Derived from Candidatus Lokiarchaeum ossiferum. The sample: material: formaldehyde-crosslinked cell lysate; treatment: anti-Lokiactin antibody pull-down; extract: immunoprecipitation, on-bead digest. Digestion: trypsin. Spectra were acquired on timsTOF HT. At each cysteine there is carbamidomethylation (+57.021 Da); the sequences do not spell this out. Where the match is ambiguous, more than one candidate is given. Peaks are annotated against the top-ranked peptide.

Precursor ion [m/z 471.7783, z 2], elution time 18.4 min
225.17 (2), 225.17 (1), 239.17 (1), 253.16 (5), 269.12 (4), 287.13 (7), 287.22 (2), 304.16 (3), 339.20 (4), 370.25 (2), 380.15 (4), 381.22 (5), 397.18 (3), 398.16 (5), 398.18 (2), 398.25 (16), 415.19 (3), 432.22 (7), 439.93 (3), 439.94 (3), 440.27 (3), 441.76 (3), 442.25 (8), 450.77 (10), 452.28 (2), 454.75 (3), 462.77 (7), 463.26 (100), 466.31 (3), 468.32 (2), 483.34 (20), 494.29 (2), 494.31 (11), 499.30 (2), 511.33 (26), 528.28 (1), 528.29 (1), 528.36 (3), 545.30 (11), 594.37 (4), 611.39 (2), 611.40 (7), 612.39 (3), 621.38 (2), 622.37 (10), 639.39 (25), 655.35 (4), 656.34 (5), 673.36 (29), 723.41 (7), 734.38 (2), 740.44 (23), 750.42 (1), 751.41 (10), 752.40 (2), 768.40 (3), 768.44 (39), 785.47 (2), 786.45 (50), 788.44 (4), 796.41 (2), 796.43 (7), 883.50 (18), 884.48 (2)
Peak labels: 432.22 = y3 +QER | 545.30 = y4 +I | 673.36 = y5 +Q | 786.45 = y6 +L | 398.25 = b3 +RLQ | 511.33 = b4 +I | 639.39 = b5 +Q | 768.44 = b6 +E | 287.13 = y2-NH3 | 415.19 = y3-NH3 | 528.28 = y4-NH3 | 655.35 = y5-H2O | 656.34 = y5-NH3 | 253.16 = b2-NH3 | 381.22 = b3-NH3 | 494.31 = b4-NH3 | 621.38 = b5-H2O | 622.37 = b5-NH3 | 751.41 = b6-NH3 | 370.25 = a3 | 483.34 = a4 | 611.40 = a5 | 740.44 = a6 | 462.77 = prec-H2O++ | 463.26 = prec-NH3++
Candidate sequences:
1. RLQIQER [0.99]
PTMs: none
Theoretical neutral mass: 941.5407 Da
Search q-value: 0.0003
Protein match: GTP cyclohydrolase 1 (folE, A0ABY6HWY0)
Position in protein: 108-114
Residues whose order the peaks leave open: none